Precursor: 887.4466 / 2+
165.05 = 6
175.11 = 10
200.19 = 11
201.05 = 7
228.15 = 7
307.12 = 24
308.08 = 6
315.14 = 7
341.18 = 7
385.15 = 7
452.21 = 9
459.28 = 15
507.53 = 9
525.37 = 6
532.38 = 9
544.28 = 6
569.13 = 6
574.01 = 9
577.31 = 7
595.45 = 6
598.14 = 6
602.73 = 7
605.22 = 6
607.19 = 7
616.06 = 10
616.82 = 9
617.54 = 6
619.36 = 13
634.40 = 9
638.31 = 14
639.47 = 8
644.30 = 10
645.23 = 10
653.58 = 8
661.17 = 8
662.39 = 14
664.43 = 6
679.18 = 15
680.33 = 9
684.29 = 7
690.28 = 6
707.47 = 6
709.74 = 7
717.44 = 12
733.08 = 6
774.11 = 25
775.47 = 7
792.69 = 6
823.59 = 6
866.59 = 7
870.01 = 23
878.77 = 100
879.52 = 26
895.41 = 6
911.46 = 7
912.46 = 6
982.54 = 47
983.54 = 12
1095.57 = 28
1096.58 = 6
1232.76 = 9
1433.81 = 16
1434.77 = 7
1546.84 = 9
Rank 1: QVINSHISYISNQDR, 99%
PTMs: none; Chemical formula: C75H120N24O26; Theoretical neutral mass: 1772.8806 Da; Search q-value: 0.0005; Protein match: Cell wall hydrolase/autolysin (Ccel_1350, B8I1A6); Position in protein: 198-212; Residues whose order the peaks leave open: N4-S5, Y9-I10, N12-D14
Ion assignments: 175.11 = y1 +R, 532.38 = y4 +NQD, 619.36 = y5 +S, 895.41 = y7 +YI, 982.54 = y8 +S, 1095.57 = y9 +I, 1232.76 = y10 +H, 1433.81 = y12 +NS, 717.44 = y12^2, 1546.84 = y13 +I, 774.11 = y13^2, 823.59 = y14^2 +V, 228.15 = b2 +QV, 341.18 = b3 +I, 792.69 = b7, 525.37 = b5-NH3, 662.39 = b6-NH3, 775.47 = b7-NH3, 200.19 = a2, 679.18 = b6 or b12^2, 878.77 = parent-H2O^2, 983.54 = y8+i, 1096.58 = y9+i, 1434.77 = y12+i

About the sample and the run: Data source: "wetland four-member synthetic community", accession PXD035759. A four-species synthetic wetland community (cellulolytic fermenter, sulfate reducer, hydrogenotrophic and acetoclastic methanogens) was grown on cellulose for 7 days, with or without daily sulfate addition, to study cross-feeding and the response to sulfate intrusion. Sample details: organism: Ruminiclostridium cellulolyticum + Desulfovibrio vulgaris + Methanospirillum hungatei + Methanosaeta concilii; strain: H10 + Hildenborough + JF-1 + GP6; material: cells (quad-culture cell pellet); medium: modified VM medium with 10 g/L cellulose. The digestion used trypsin. How were the spectra acquired? On LTQ Orbitrap Elite, using HCD. Fragment masses are of low resolution, good to about 0.5 m/z.